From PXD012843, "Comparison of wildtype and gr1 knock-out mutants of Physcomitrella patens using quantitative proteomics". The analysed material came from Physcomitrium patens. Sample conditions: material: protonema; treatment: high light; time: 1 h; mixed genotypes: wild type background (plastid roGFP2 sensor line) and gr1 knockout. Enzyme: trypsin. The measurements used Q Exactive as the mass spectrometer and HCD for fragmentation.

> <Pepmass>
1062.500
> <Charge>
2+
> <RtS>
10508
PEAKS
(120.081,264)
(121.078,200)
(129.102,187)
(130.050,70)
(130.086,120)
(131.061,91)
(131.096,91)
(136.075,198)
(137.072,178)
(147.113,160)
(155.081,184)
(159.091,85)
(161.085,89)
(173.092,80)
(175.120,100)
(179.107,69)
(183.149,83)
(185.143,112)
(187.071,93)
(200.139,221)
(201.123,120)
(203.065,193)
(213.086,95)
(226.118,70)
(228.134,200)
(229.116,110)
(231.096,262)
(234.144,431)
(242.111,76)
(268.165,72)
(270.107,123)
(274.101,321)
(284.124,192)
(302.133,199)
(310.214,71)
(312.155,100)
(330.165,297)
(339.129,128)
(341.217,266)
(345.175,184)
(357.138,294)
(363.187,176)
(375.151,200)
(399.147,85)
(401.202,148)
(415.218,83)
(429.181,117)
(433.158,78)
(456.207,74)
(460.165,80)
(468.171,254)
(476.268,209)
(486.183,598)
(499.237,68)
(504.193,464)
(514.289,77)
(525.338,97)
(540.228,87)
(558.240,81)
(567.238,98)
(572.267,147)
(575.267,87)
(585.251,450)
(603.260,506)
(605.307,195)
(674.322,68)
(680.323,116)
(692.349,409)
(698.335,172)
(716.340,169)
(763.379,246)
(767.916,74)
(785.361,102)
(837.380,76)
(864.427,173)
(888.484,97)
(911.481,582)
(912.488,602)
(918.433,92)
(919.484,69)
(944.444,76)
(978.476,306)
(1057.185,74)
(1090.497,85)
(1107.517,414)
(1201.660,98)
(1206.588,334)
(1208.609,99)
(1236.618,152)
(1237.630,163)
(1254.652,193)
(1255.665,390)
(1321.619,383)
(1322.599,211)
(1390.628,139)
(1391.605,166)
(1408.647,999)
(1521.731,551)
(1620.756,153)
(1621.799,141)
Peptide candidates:
1. SDATEVLSDVENTASELESK [99%]
Elemental formula: C86H142N22O40; Calculated mass: 2122.9754 Da; Matched intensity: 60%; Backbone bonds with an ion: 18 of 19; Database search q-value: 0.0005; Species: Physcomitrium patens; Neutral mass: 2122.985 Da; Order not fixed by the main ion series: S1-D2
Peak assignments:
129.102	y1-H2O
130.086	y1-NH3
147.113	y1
155.081	internal AT-H2O
173.092	internal AT
187.071	internal DA
201.123	internal LS
203.065	b2
213.086	internal TE-H2O
229.116	internal EV
231.096	internal TE
234.144	y2
274.101	b3
284.124	internal ATE-H2O
302.133	internal ATE
312.155	internal TEV-H2O
330.165	internal TEV
345.175	y3-H2O
357.138	b4-H2O
363.187	y3
375.151	b4
401.202	internal ATEV
415.218	internal VLSD
476.268	y4
486.183	b5-H2O
504.193	b5
575.267	a6
585.251	b6-H2O
603.260	b6
605.307	y5
674.322	y6-H2O
692.349	y6
698.335	b7-H2O
716.340	b7
763.379	y7
785.361	b8-H2O
864.427	y8
978.476	y9
1090.497	y10-NH3
1107.517	y10
1206.588	y11
1321.619	y12
1390.628	y13-H2O
1391.605	y13-NH3
1408.647	y13
1521.731	y14